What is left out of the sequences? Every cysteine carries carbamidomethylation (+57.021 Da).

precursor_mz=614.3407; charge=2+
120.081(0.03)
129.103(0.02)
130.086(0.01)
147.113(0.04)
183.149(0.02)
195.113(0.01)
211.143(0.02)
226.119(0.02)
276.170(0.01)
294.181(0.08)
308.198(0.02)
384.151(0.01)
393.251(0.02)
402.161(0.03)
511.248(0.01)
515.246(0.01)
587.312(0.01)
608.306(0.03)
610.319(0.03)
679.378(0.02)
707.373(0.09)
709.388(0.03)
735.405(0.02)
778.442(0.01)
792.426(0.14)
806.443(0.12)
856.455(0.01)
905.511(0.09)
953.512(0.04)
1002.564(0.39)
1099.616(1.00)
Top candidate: GAPPLGGGEVVFK, 99%
Chemical formula: C57H90N14O16
Bonds covered: 8 of 12
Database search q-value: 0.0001
Measured neutral mass: 1226.667 Da
Residues the ladder does not order: G1-A2, G7-V10
Peak identities: 120.081 Imm-F, 129.103 y1-H2O+, 130.086 y1-NH3+, 147.113 y1+, 183.149 int PL-CO, 195.113 int PP, 211.143 int PL, 226.119 b3+, 276.170 y2-H2O+, 294.181 y2+, 308.198 int PPL, 393.251 y3+, 735.405 y7+, 792.426 y8+, 905.511 y9+, 1002.564 y10+, 1099.616 y11+

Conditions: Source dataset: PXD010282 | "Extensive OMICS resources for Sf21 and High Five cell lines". Species in the dataset: Spodoptera frugiperda and Trichoplusia ni. The sample: strain: High Five; material: cells; extract: tryptic peptides, high pH reversed-phase prefractionated; method: MaxQuant Andromeda peak list, HCD FTMS. Cleavage enzyme: trypsin. Fragments with a clear isotope pattern were recalculated as singly charged ions.